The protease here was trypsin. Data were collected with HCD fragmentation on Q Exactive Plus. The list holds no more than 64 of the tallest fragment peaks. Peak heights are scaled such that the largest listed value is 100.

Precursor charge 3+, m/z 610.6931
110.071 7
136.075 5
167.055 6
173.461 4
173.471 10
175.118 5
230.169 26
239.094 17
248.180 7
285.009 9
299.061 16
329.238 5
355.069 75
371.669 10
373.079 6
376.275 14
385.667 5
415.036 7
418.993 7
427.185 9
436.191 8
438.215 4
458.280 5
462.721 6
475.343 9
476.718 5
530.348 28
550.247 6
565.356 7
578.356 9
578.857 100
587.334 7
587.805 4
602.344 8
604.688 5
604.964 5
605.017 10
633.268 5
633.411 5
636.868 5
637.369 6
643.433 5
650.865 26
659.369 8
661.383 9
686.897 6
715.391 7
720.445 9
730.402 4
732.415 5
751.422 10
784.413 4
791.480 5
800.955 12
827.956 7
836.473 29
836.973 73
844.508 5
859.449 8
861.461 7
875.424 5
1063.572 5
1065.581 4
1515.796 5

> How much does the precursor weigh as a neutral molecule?
1829.057 Da, calculated as (m/z − 1.00728) × 3.

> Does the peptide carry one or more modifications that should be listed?
Yes - a TMT 6/10/11-plex tag on the N-terminus, a TMT 6/10/11-plex tag on K8 and a TMT 6/10/11-plex tag on K11.

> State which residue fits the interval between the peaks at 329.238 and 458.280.
Taking the difference yields 129.042, in agreement with glutamate (E), residue mass 129.043.

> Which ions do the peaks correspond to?
y3 530.35
whole tag 230.17
b8++ 650.87
y1 376.28
y10++ 751.42
prec-NH3+++ 605.02
y7++ 565.36
y9++ 686.90
b2 458.28
prec-H2O+++ 604.69
b1 329.24

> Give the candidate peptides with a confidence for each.
  (+229.16)-VENEGQGK(+229.16)PGK(+229.16) [99%]

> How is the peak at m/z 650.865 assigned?
m/z 650.865 is b8++: the first 8 residues (VENEGQGK), charge 2+.

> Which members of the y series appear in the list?
y1, y3, y7, y9 and y10.